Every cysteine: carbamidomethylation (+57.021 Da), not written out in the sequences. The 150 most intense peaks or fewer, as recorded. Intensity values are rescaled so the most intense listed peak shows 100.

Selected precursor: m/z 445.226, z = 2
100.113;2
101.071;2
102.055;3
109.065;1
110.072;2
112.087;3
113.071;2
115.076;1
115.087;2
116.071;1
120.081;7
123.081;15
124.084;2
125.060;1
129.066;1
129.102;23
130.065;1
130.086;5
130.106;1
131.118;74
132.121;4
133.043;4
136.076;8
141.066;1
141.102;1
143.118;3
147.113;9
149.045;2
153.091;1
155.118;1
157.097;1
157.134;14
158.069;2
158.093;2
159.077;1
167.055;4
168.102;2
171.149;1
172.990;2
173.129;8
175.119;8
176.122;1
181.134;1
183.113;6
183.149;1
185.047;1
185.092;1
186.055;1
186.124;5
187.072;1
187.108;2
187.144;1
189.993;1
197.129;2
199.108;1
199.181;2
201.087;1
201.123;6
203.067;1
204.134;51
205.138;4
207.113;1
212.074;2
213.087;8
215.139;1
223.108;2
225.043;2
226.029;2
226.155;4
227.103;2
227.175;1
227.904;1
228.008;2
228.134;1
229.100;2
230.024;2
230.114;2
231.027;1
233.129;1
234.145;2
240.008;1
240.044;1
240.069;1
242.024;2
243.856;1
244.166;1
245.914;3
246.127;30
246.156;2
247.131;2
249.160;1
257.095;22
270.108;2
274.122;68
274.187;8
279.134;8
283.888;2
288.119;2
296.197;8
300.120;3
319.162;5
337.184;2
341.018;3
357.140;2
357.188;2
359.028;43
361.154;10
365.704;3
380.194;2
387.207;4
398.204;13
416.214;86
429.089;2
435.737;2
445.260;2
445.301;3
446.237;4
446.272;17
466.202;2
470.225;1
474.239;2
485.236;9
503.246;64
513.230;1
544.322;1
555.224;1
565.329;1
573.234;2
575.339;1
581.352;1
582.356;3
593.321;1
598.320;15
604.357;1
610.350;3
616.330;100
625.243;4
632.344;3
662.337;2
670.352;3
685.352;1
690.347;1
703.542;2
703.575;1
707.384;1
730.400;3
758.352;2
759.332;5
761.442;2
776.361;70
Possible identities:
1) LCLSPDGK	99%
PTMs: only the fixed ones
Molecular formula: C37H64N10O13S
Bond coverage: 7 of 7
Observed mass: 888.437 Da
Order not fixed by the main ion series: none
Peak labels: 129.102 y1-H2O+ | 130.086 y1-NH3+ | 130.106 y1-H2O+ isotope | 133.043 imm C(cam) | 147.113 y1+ | 157.097 internal-SP-CO | 173.129 internal-LS-CO | 183.113 internal-LS-H2O | 185.092 internal-SP | 186.124 y2-H2O+ | 187.108 y2-NH3+ | 201.123 internal-LS | 204.134 y2+ | 205.138 y2+ isotope | 213.087 internal-PD | 246.127 a2+ | 247.131 a2+ isotope | 270.108 internal-PDG | 274.122 b2+ | 300.120 internal-SPD | 319.162 y3+ | 357.140 internal-SPDG | 361.154 internal-CLS | 387.207 b3+ | 398.204 y4-H2O+ | 416.214 y4+ | 474.239 b4+ | 485.236 y5-H2O+ | 503.246 y5+ | 598.320 y6-H2O+ | 616.330 y6+ | 758.352 y7-H2O+ | 759.332 y7-NH3+ | 776.361 y7+

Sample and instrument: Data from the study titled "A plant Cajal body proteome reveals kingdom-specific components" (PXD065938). The origin of the sample is Nicotiana benthamiana. Proteins were cut into peptides with trypsin. Where isotope peaks gave a fragment's charge, it was converted to its singly charged m/z.